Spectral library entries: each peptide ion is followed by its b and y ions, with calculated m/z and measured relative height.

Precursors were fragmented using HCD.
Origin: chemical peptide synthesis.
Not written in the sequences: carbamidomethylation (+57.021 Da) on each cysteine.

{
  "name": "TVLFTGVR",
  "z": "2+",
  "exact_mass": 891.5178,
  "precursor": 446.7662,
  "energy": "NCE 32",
  "peak_mz": [175.119, 201.123, 314.207, 331.209, 432.257, 579.325, 692.409, 791.477],
  "relInt": [130, 310, 20, 50, 240, 420, 999, 20],
  "ion": ["y1+", "b2+", "b3+", "y3+", "y4+", "y5+", "y6+", "y7+"]
}

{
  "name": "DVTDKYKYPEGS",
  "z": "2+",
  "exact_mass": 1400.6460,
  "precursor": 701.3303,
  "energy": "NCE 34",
  "peak_mz": [106.050, 163.071, 215.103, 292.114, 316.150, 389.167, 431.177, 486.245, 507.251, 543.759, 552.230, 555.777, 559.272, 594.283, 620.298, 643.817, 648.809, 680.325, 722.336, 843.388, 850.430, 971.483, 1013.494, 1086.510, 1187.558],
  "relInt": [60, 80, 519, 60, 110, 999, 60, 100, 30, 50, 280, 20, 50, 250, 60, 60, 30, 180, 140, 160, 60, 70, 130, 50, 80],
  "ion": ["y1+", "y2+", "b2+", "y3+", "b3+", "y4+", "b4+", "y8++", "b8++", "y9++", "y5+", "b9++", "b5+", "y10++", "b10++", "y11++", "b11++", "y6+", "b6+", "y7+", "b7+", "y8+", "b8+", "y9+", "y10+"]
}

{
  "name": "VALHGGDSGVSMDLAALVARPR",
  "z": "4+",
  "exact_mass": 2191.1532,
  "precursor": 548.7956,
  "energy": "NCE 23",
  "peak_mz": [171.113, 284.197, 391.753, 397.693, 404.901, 427.272, 433.912, 447.227, 466.934, 483.814, 490.743, 535.299, 541.327, 591.309, 606.848, 613.777, 650.364, 674.690, 698.369, 699.898, 728.409, 794.379, 886.460, 893.448, 980.480],
  "relInt": [70, 30, 20, 20, 40, 100, 130, 60, 20, 110, 60, 20, 490, 20, 260, 30, 999, 40, 50, 50, 40, 290, 20, 170, 40],
  "ion": ["b2+", "b3+", "y7++", "b9++", "y11+++", "y8++", "y12+++", "b10++", "y13+++", "y9++", "b11++", "b6+", "y10++", "y18+++", "y11++", "b13++", "y12++", "y20+++", "y21+++", "y13++", "y14++", "b9+", "y18++", "b10+", "b11+"]
}

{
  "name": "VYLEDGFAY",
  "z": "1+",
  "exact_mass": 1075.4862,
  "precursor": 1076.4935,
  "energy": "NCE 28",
  "peak_mz": [182.081, 253.118, 263.139, 376.223, 400.187, 505.266, 572.235, 620.293, 677.314, 701.278, 814.362, 824.383, 895.420, 977.425],
  "relInt": [30, 200, 999, 500, 60, 270, 110, 300, 320, 140, 160, 400, 240, 30],
  "ion": ["y1+", "y2+", "b2+", "b3+", "y3+", "b4+", "y5+", "b5+", "b6+", "y6+", "y7+", "b7+", "b8+", "y8+"]
}

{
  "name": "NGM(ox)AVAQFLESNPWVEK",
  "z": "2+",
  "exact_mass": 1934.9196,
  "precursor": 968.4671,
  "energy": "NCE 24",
  "peak_mz": [276.155, 319.107, 375.224, 390.144, 489.213, 560.250, 658.356, 688.308, 772.399, 835.377, 859.431, 948.461, 988.473, 1101.557, 1248.626, 1376.684, 1447.722, 1546.790, 1617.827],
  "relInt": [240, 310, 230, 490, 370, 170, 410, 130, 190, 220, 260, 100, 270, 420, 390, 380, 999, 170, 140],
  "ion": ["y2+", "b3+", "y3+", "b4+", "b5+", "b6+", "y5+", "b7+", "y6+", "b8+", "y7+", "b9+", "y8+", "y9+", "y10+", "y11+", "y12+", "y13+", "y14+"]
}

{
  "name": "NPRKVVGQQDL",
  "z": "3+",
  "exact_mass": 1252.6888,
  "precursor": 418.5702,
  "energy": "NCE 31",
  "peak_mz": [132.102, 247.129, 347.722, 368.204, 376.232, 440.262, 504.291, 561.804, 595.367, 694.436, 751.457, 879.516],
  "relInt": [999, 280, 120, 270, 280, 559, 140, 719, 719, 909, 250, 230],
  "ion": ["y1+", "y2+", "b6++", "b3+", "b7++", "b8++", "b9++", "b10++", "b5+", "b6+", "b7+", "b8+"]
}

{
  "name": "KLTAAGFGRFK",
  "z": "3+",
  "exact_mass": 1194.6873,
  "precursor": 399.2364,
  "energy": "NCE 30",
  "peak_mz": [147.113, 242.186, 327.690, 343.234, 356.200, 391.719, 414.271, 427.238, 450.282, 451.764, 477.761, 507.304, 525.298, 534.303, 542.330, 654.372, 711.394, 782.431, 853.468, 954.516],
  "relInt": [50, 80, 280, 60, 220, 420, 270, 300, 50, 50, 529, 999, 160, 380, 160, 360, 839, 629, 390, 120],
  "ion": ["y1+", "b2+", "y5++", "b3+", "y6++", "y7++", "b4+", "y8++", "y3+", "b9++", "y9++", "y4+", "b10++", "y10++", "b6+", "y5+", "y6+", "y7+", "y8+", "y9+"]
}

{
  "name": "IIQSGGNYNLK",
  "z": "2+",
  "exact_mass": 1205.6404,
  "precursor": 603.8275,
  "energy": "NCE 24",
  "peak_mz": [147.113, 227.175, 260.197, 355.234, 374.240, 383.198, 426.714, 442.266, 490.743, 537.303, 547.285, 651.346, 708.367, 765.389, 852.421, 980.480, 1060.542, 1093.564],
  "relInt": [70, 440, 40, 280, 50, 30, 20, 40, 579, 80, 180, 20, 120, 370, 989, 999, 30, 60],
  "ion": ["y1+", "b2+", "y2+", "b3+", "y3+", "y7++", "y8++", "b4+", "y9++", "y4+", "y10++", "y5+", "y6+", "y7+", "y8+", "y9+", "b10+", "y10+"]
}

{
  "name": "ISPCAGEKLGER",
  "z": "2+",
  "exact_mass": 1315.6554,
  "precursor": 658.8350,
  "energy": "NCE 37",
  "peak_mz": [175.119, 201.123, 361.183, 394.717, 430.235, 474.267, 510.251, 558.777, 602.293, 731.405, 788.426, 859.463, 1019.494, 1116.547, 1203.579],
  "relInt": [210, 100, 140, 10, 70, 200, 549, 999, 90, 120, 639, 969, 709, 440, 40],
  "ion": ["y1+", "b2+", "y3+", "y7++", "y8++", "y4+", "y9++", "y10++", "y11++", "y6+", "y7+", "y8+", "y9+", "y10+", "y11+"]
}

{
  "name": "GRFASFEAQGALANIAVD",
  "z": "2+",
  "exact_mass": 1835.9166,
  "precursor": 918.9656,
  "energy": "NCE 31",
  "peak_mz": [233.113, 304.150, 417.234, 432.235, 497.741, 519.267, 526.251, 561.770, 618.312, 653.831, 666.336, 710.852, 767.394, 795.378, 802.913, 843.457, 852.447, 866.416, 994.474, 1051.496, 1122.533, 1235.617, 1306.654, 1420.697, 1533.781],
  "relInt": [210, 60, 50, 80, 70, 80, 230, 549, 410, 290, 140, 360, 999, 280, 90, 80, 90, 210, 310, 110, 519, 370, 360, 370, 70],
  "ion": ["y2+", "y3+", "y4+", "b4+", "b9++", "b5+", "b10++", "b11++", "b12++", "b13++", "b6+", "b14++", "b15++", "b7+", "b16++", "y9+", "b17++", "b8+", "b9+", "b10+", "b11+", "b12+", "b13+", "b14+", "b15+"]
}

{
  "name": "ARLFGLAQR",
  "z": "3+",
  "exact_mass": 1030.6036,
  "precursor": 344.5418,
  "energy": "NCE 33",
  "peak_mz": [175.119, 228.146, 303.178, 341.230, 374.215, 487.299, 488.298, 544.320, 545.319, 658.404],
  "relInt": [729, 260, 280, 100, 999, 130, 80, 160, 689, 40],
  "ion": ["y1+", "b2+", "y2+", "b3+", "y3+", "y4+", "b4+", "y5+", "b5+", "b6+"]
}

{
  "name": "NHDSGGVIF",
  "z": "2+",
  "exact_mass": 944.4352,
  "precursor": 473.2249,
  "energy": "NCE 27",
  "peak_mz": [166.086, 252.109, 279.170, 334.143, 367.136, 454.168, 511.190, 568.211, 667.279, 780.363],
  "relInt": [470, 60, 130, 10, 30, 30, 10, 200, 999, 310],
  "ion": ["y1+", "b2+", "y2+", "b7++", "b3+", "b4+", "b5+", "b6+", "b7+", "b8+"]
}